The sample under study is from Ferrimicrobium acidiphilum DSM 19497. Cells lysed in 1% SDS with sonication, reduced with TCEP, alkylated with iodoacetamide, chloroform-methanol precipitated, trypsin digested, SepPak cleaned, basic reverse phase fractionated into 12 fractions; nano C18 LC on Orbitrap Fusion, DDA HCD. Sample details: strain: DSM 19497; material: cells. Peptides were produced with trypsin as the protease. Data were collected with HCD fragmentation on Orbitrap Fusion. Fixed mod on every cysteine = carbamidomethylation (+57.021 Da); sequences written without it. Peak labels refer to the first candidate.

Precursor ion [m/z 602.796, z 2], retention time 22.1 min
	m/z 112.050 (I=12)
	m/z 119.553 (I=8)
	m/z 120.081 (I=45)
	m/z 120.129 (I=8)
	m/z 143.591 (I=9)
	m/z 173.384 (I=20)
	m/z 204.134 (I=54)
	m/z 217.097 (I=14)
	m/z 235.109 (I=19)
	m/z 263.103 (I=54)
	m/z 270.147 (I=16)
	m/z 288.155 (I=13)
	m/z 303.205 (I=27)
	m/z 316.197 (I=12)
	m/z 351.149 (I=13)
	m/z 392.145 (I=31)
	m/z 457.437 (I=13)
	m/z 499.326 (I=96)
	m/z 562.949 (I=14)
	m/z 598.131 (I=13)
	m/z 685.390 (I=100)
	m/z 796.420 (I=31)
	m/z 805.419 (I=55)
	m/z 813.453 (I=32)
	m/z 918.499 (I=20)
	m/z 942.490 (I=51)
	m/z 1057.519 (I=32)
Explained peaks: 204.134 -> y2 +GK | 303.205 -> y3 +V | 499.326 -> y5 +PV | 685.390 -> y7 +GE | 813.453 -> y8 +Q | 942.490 -> y9 +E | 1057.519 -> y10 +D | 263.103 -> b2 +FD | 392.145 -> b3 +E | 796.420 -> y8-NH3 | 235.109 -> a2 | 120.081 -> imm. F
Putative IDs:
  FDEQGEPVVGK (99%)
Modifications: none
Formula: C53H81N13O19
Calculated monoisotopic mass: 1203.5772 Da
Organism: Ferrimicrobium acidiphilum
Measured neutral mass: 1203.577 Da
Peptide ends: one end was not made by the enzyme